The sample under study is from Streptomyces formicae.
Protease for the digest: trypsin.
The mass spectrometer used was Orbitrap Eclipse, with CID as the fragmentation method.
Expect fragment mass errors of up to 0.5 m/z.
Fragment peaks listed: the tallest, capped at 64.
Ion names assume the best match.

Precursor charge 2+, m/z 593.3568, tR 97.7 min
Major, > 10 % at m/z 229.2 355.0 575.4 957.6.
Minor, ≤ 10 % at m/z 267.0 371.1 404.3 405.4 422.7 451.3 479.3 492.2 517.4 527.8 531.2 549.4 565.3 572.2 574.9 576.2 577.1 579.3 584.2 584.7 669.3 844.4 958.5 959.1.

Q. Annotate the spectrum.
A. y2 +PL 229.2, y6 669.3, b1 +[TMTpro]-V 404.3, b2 +L 517.4, b5 +PDD 844.4, b6 +L 957.6, b6 iso1 958.5

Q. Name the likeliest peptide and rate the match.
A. [TMTpro]-VLPDDLPL
Certainty: secure
Close rivals: none in contention

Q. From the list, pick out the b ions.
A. b1, b2, b5 and b6.